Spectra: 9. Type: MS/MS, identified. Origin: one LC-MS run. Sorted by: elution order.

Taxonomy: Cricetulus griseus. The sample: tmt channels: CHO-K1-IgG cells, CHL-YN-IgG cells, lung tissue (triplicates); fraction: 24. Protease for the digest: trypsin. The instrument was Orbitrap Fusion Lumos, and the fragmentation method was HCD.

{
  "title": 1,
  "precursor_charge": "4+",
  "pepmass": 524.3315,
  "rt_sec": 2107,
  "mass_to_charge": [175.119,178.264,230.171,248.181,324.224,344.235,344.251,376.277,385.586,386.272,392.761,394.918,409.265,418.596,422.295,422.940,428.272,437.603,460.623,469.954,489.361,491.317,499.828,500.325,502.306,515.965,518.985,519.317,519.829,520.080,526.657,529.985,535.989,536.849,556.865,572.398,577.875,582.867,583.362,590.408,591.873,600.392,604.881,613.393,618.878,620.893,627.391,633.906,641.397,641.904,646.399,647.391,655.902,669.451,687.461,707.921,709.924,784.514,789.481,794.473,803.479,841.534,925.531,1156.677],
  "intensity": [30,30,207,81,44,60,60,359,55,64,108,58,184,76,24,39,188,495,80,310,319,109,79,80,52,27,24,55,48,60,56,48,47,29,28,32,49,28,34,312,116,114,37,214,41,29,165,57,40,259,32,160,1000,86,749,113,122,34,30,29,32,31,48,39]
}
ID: [+229.1629]-RPASK[+229.1629]PSAGPPTLK[+229.1629]
ID confidence: secure
Modifications: a TMT 6/10/11-plex tag on the N-terminus, a TMT 6/10/11-plex tag on K5 and a TMT 6/10/11-plex tag on K14
Precursor error: +1.9 ppm
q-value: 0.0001
Stretches of unproven order: P2-S4, P6-S7
Fragment assignments: 376.277 y1+; 489.361 y2+; 590.408 y3+; 687.461 y4+; 344.235 y4++; 784.514 y5+; 392.761 y5++; 841.534 y6+; 386.272 b1+; 641.397 b4+; 499.828 b5++; 591.873 b7++; 394.918 b7+++; 627.391 b8++; 418.596 b8+++; 655.902 b9++; 437.603 b9+++; 469.954 b10+++; 502.306 b11+++; 803.479 b12++; 535.989 b12+++; 572.398 y3-H2O+; 669.451 y4-H2O+; 491.317 b5-NH3++; 582.867 b7-H2O++; 583.362 b7-NH3++; 618.878 b8-NH3++; 647.391 b9-NH3++; 794.473 b12-H2O++; 519.829 prec-H2O++++; 520.080 prec-NH3++++; 230.171 whole tag

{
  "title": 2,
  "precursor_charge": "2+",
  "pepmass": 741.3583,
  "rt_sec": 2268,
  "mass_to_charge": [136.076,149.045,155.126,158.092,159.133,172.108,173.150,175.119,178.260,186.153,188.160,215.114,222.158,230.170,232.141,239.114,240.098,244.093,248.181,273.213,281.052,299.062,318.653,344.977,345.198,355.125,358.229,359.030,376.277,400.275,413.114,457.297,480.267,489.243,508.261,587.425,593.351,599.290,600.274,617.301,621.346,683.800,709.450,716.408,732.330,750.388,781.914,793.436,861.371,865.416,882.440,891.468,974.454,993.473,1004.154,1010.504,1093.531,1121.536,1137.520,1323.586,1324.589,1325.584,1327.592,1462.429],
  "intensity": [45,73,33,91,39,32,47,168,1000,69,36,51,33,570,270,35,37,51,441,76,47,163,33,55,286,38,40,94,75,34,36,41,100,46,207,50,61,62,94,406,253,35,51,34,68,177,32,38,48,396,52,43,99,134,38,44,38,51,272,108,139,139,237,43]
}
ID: [+229.1629]-DYLEDQQEGR
ID confidence: secure
Modifications: a TMT 6/10/11-plex tag on the N-terminus
Precursor error: +1.6 ppm
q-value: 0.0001
Organism: Cricetulus griseus
Stretches of unproven order: none
Fragment assignments: 175.119 y1+; 232.141 y2+; 489.243 y4+; 617.301 y5+; 732.330 y6+; 861.371 y7+; 974.454 y8+; 1137.520 y9+; 345.198 b1+; 508.261 b2+; 621.346 b3+; 750.388 b4+; 865.416 b5+; 993.473 b6+; 1121.536 b7+; 158.092 y1-NH3+; 215.114 y2-NH3+; 599.290 y5-H2O+; 600.274 y5-NH3+; 480.267 a2+; 593.351 a3+; 1093.531 a7+; 244.093 internal DQ; 136.076 immonium Y; 230.170 whole tag

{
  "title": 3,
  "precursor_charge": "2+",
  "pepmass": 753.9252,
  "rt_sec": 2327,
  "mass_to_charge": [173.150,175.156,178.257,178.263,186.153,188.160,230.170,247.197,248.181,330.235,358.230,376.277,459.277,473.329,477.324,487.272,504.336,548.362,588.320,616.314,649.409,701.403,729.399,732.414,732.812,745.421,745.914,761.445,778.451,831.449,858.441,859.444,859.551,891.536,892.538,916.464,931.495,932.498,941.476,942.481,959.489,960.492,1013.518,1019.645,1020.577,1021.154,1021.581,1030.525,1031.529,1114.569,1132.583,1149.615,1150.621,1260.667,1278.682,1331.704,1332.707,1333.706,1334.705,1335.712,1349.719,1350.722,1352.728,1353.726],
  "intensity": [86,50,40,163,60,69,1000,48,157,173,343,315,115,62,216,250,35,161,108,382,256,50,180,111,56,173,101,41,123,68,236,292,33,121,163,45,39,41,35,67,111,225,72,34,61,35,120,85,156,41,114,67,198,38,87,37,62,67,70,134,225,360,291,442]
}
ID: [+229.1629]-QEELETATK[+229.1629]
ID confidence: secure
Modifications: a TMT 6/10/11-plex tag on the N-terminus and a TMT 6/10/11-plex tag on K9
Precursor error: +1.0 ppm
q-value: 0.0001
Organism: Cricetulus griseus
Stretches of unproven order: none
Fragment assignments: 376.277 y1+; 477.324 y2+; 548.362 y3+; 649.409 y4+; 778.451 y5+; 891.536 y6+; 1020.577 y7+; 1149.615 y8+; 358.230 b1+; 487.272 b2+; 616.314 b3+; 729.399 b4+; 858.441 b5+; 959.489 b6+; 1030.525 b7+; 941.476 b6-H2O+; 330.235 a1+; 459.277 a2+; 588.320 a3+; 701.403 a4+; 931.495 a6+; 230.170 whole tag; 932.498 a6+ iso1

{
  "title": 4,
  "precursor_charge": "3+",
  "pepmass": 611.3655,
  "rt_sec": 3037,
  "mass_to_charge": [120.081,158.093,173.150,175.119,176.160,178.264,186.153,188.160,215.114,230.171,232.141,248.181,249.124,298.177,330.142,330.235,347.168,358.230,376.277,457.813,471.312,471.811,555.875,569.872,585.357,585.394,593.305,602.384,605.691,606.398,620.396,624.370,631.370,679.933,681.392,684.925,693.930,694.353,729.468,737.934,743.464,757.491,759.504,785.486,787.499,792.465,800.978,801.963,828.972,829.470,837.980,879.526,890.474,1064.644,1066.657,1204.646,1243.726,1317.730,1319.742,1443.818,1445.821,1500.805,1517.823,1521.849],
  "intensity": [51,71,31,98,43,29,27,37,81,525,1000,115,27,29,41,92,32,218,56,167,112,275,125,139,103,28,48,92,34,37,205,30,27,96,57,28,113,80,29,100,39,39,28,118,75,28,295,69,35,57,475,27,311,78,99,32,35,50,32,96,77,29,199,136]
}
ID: [+229.1629]-QLNK[+229.1629]PVTFVDGR
ID confidence: secure
Modifications: a TMT 6/10/11-plex tag on the N-terminus and a TMT 6/10/11-plex tag on K4
Precursor error: +1.4 ppm
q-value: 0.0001
Stretches of unproven order: P5-V6
Fragment assignments: 175.119 y1+; 232.141 y2+; 347.168 y3+; 593.305 y5+; 694.353 y6+; 890.474 y8+; 624.370 y9++; 681.392 y10++; 737.934 y11++; 358.230 b1+; 471.312 b2+; 585.357 b3+; 471.811 b4++; 569.872 b6++; 620.396 b7++; 693.930 b8++; 743.464 b9++; 800.978 b10++; 158.093 y1-NH3+; 215.114 y2-NH3+; 330.142 y3-NH3+; 684.925 b8-H2O++; 792.465 b10-NH3++; 330.235 a1+; 605.691 prec-NH3+++; 249.124 internal TF; 298.177 internal PVT; 585.394 internal LNK[+229.1629]; 120.081 immonium F; 230.171 whole tag

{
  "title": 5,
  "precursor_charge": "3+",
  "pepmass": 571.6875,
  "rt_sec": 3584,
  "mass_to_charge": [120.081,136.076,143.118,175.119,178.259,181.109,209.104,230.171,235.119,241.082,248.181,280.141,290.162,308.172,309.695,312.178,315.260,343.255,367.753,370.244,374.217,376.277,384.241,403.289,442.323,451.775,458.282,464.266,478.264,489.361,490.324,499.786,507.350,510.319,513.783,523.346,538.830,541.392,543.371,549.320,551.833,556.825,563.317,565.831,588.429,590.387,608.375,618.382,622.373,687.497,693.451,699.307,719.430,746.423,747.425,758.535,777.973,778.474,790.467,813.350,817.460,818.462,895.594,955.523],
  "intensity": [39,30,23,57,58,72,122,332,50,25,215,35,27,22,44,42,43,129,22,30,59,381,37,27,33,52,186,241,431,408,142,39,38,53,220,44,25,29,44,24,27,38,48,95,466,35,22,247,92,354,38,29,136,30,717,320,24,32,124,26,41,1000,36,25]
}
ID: [+229.1629]-LFQEAHAVVLK[+229.1629]
ID confidence: secure
Modifications: a TMT 6/10/11-plex tag on the N-terminus and a TMT 6/10/11-plex tag on K11
Precursor error: +0.9 ppm
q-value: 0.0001
Organism: Cricetulus griseus
Stretches of unproven order: none
Fragment assignments: 376.277 y1+; 489.361 y2+; 588.429 y3+; 687.497 y4+; 758.535 y5+; 895.594 y6+; 343.255 b1+; 490.324 b2+; 618.382 b3+; 747.425 b4+; 818.462 b5+; 955.523 b6+; 478.264 b6++; 513.783 b7++; 563.317 b8++; 315.260 a1+; 590.387 a3+; 719.430 a4+; 790.467 a5+; 181.109 internal AH-CO; 209.104 internal AH; 280.141 internal AHA; 308.172 internal HAV; 120.081 immonium F; 230.171 whole tag

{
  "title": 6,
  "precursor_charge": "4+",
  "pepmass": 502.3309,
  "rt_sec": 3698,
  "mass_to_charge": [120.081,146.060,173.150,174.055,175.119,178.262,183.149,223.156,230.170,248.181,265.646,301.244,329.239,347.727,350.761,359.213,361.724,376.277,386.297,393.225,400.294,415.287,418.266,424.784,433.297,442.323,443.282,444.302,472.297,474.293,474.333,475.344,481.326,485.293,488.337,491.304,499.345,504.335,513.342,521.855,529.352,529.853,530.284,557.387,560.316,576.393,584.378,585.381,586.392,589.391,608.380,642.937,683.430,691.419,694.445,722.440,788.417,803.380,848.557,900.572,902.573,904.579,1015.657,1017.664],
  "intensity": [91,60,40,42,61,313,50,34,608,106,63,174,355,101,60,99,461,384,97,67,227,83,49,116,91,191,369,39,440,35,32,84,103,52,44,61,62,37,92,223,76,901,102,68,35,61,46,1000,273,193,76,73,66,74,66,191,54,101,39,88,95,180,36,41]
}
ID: [+229.1629]-ELIHLLPIK[+229.1629]DK[+229.1629]
ID confidence: secure
Modifications: a TMT 6/10/11-plex tag on the N-terminus, a TMT 6/10/11-plex tag on K9 and a TMT 6/10/11-plex tag on K11
Precursor error: +1.8 ppm
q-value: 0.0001
Stretches of unproven order: none
Fragment assignments: 376.277 y1+; 491.304 y2+; 848.557 y3+; 424.784 y3++; 481.326 y4++; 529.853 y5++; 586.392 y6++; 642.937 y7++; 359.213 b1+; 472.297 b2+; 585.381 b3+; 722.440 b4+; 361.724 b4++; 418.266 b5++; 444.302 a2+; 557.387 a3+; 694.445 a4+; 683.430 internal PIK[+229.1629]D; 230.170 whole tag

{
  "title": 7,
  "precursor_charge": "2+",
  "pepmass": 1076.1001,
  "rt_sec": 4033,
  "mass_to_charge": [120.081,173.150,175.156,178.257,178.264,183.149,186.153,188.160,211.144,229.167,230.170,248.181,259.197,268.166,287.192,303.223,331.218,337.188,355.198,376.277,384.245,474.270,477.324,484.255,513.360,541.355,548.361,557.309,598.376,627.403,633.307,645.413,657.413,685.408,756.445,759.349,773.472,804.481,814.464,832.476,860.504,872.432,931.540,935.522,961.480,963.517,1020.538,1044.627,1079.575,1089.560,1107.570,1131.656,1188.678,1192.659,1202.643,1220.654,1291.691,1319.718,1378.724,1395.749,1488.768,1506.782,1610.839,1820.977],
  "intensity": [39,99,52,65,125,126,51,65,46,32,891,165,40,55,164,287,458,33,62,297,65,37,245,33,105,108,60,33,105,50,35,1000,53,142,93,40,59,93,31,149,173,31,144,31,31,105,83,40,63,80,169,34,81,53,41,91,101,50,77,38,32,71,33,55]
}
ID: [+229.1629]-TPIGSFMGSLASQPATK[+229.1629]
ID confidence: secure
Modifications: a TMT 6/10/11-plex tag on the N-terminus and a TMT 6/10/11-plex tag on K17
Precursor error: +2.1 ppm
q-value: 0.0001
Stretches of unproven order: P2-I3
Fragment assignments: 376.277 y1+; 477.324 y2+; 548.361 y3+; 645.413 y4+; 773.472 y5+; 860.504 y6+; 931.540 y7+; 1044.627 y8+; 1131.656 y9+; 1188.678 y10+; 1319.718 y11+; 1610.839 y14+; 1820.977 y16+; 331.218 b1+; 541.355 b3+; 598.376 b4+; 685.408 b5+; 832.476 b6+; 963.517 b7+; 1020.538 b8+; 1107.570 b9+; 1220.654 b10+; 1291.691 b11+; 1378.724 b12+; 1506.782 b13+; 627.403 y4-H2O+; 756.445 y5-NH3+; 814.464 b6-H2O+; 1089.560 b9-H2O+; 1202.643 b10-H2O+; 1488.768 b13-H2O+; 303.223 a1+; 513.360 a3+; 657.413 a5+; 804.481 a6+; 935.522 a7+; 1079.575 a9+; 1192.659 a10+; 183.149 internal PI-CO; 211.144 internal PI; 268.166 internal PIG; 355.198 internal PIGS; 633.307 internal PIGSFM; 120.081 immonium F; 230.170 whole tag

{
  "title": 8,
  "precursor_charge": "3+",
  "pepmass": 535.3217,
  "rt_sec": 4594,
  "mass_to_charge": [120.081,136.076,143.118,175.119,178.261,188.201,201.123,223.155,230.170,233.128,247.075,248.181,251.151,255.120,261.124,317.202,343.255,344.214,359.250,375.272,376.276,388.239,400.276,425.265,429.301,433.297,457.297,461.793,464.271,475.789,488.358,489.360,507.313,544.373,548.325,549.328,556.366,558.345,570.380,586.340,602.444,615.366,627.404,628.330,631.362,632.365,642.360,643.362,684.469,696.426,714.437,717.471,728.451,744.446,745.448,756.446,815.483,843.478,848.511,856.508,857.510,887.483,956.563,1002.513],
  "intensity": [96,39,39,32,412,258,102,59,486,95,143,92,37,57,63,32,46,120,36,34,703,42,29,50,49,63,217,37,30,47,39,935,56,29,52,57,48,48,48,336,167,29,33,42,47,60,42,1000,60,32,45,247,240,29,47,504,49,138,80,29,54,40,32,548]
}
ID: [+229.1629]-NLEGIMDILK[+229.1629]
ID confidence: secure
Modifications: a TMT 6/10/11-plex tag on the N-terminus and a TMT 6/10/11-plex tag on K10
Precursor error: +0.8 ppm
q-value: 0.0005
Organism: Cricetulus griseus
Stretches of unproven order: none
Fragment assignments: 376.276 y1+; 489.360 y2+; 602.444 y3+; 717.471 y4+; 848.511 y5+; 344.214 b1+; 457.297 b2+; 586.340 b3+; 643.362 b4+; 756.446 b5+; 887.483 b6+; 1002.513 b7+; 359.250 y1-NH3+; 429.301 a2+; 558.345 a3+; 615.366 a4+; 728.451 a5+; 247.075 internal MD; 230.170 whole tag

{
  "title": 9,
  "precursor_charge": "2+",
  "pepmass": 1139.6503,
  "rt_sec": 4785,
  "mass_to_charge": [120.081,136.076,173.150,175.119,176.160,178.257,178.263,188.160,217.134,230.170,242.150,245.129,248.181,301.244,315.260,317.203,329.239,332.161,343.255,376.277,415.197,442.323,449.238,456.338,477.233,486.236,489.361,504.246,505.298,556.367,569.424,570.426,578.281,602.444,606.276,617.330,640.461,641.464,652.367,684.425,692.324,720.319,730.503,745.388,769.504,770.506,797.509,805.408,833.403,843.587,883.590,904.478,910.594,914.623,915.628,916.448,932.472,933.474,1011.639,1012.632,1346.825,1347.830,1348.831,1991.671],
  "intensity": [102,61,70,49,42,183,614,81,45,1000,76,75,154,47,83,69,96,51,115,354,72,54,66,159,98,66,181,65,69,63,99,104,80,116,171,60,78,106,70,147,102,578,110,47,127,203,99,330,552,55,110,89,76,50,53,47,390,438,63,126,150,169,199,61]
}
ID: [+229.1629]-SC[+57.0215]ENLVPFSTALQLLK[+229.1629]
ID confidence: secure
Modifications: a TMT 6/10/11-plex tag on the N-terminus, carbamidomethylation on C2 and a TMT 6/10/11-plex tag on K16
Precursor error: +2.3 ppm
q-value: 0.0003
Organism: Cricetulus griseus
Stretches of unproven order: P7-T10
Fragment assignments: 376.277 y1+; 489.361 y2+; 602.444 y3+; 730.503 y4+; 843.587 y5+; 914.623 y6+; 1346.825 y10+; 317.203 b1+; 477.233 b2+; 606.276 b3+; 720.319 b4+; 833.403 b5+; 932.472 b6+; 449.238 a2+; 578.281 a3+; 692.324 a4+; 805.408 a5+; 904.478 a6+; 332.161 internal PFS; 504.246 internal PFSTA; 617.330 internal PFSTAL; 120.081 immonium F; 230.170 whole tag; 915.628 y6+ iso1; 933.474 b6+ iso1; 1347.830 y10+ iso1; 1348.831 y10+ iso2